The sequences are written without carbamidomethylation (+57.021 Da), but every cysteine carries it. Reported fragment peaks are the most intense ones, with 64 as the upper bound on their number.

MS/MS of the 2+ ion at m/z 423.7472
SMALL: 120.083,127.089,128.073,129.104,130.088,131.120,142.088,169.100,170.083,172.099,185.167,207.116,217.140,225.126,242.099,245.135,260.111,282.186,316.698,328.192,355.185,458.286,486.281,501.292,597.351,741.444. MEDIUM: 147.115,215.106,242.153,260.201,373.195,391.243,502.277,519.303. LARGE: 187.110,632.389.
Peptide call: DVIQMIK
Posterior probability: 99%
Not ruled out: none
Precursor error: +13.9 ppm | Share of listed intensity explained: 88% | Backbone bonds with an ion: 5 of 6 | Taxon: Carnobacterium divergens | Observed mass: 845.480 Da
Annotation:
m/z 129.10: y1-H2O
m/z 130.09: y1-NH3
m/z 147.12: y1
m/z 187.11: a2
m/z 215.11: b2
m/z 217.14: internal-MI-CO
m/z 242.15: internal-IQ
m/z 245.14: internal-MI
m/z 260.11: internal-QM
m/z 260.20: y2
m/z 316.70: y5++
m/z 328.19: b3
m/z 373.20: internal-IQM
m/z 391.24: y3
m/z 486.28: internal-IQMI
m/z 501.29: y4-H2O
m/z 502.28: y4-NH3
m/z 519.30: y4
m/z 632.39: y5

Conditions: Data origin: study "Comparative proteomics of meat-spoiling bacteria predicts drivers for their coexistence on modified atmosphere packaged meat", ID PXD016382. The sample: material: bacterial cells; medium: meat simulation medium; time: exponential growth phase. The peptides result from digestion with trypsin. Spectra from Q Exactive HF-X, fragmentation method HCD.